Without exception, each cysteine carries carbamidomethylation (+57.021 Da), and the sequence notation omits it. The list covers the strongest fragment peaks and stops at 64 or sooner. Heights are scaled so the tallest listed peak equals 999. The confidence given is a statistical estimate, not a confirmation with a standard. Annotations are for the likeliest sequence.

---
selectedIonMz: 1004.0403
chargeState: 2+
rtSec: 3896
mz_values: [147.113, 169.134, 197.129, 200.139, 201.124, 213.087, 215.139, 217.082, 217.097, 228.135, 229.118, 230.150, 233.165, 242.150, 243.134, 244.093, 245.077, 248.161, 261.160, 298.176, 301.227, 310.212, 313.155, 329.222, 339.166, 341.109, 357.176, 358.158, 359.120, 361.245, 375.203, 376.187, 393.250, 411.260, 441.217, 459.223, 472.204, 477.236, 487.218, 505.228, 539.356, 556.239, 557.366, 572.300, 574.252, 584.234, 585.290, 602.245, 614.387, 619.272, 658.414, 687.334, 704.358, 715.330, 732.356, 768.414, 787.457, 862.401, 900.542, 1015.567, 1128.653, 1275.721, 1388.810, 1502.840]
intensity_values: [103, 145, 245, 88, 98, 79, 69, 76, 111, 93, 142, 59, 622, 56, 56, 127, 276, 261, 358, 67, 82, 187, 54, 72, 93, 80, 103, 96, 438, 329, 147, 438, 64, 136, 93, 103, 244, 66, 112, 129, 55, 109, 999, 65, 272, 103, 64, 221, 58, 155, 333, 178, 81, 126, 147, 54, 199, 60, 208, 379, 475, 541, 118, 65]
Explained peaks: y1 = 147.113 | internal PV-28 = 169.134 | internal PV = 197.129 | internal NL-28 = 200.139 | internal LD-28 = 201.124 | internal LT = 215.139 | internal DE-28 = 217.082 | internal NL = 228.135 | internal LD = 229.118 | y2-18 = 230.150 | a2 = 233.165 | internal IE = 243.134 | internal EN = 244.093 | internal DE = 245.077 | y2 = 248.161 | b2 = 261.160 | internal TPV = 298.176 | internal PVL = 310.212 | internal ENL-18 = 339.166 | internal DEN-18 = 341.109 | internal ENL = 357.176 | internal DEN = 359.120 | y3 = 361.245 | internal NLF = 375.203 | b3 = 376.187 | internal TPVL = 411.260 | internal LDEN = 472.204 | a4 = 477.236 | b4-18 = 487.218 | b4 = 505.228 | y5-18 = 539.356 | y5 = 557.366 | b5-17 = 602.245 | b5 = 619.272 | y6 = 658.414 | a6 = 704.358 | b6-17 = 715.330 | b6 = 732.356 | y7 = 787.457 | b7-17 = 862.401 | y8 = 900.542 | y9 = 1015.567 | y10 = 1128.653 | y11 = 1275.721 | y12 = 1388.810 | y13 = 1502.840
Suggested sequence: FLDENLFLDIETPVLTK
How sure: 0.99
Close rivals: n/a
PTMs: none; Elemental formula: C94H147N19O29; Explained intensity: 85%; Order taken from the database: F1-L2, P13-V14

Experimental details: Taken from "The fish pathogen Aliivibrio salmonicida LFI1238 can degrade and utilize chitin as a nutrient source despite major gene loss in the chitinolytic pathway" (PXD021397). Sample source (organism): Aliivibrio salmonicida LFI1238. Sample details: strain: LFI1238; medium: minimal medium with 1% beta-chitin as sole carbon source; time: mid-exponential phase. Enzymatic digestion was performed using trypsin. Mass spectrometer: Q Exactive. Fragmentation method: HCD.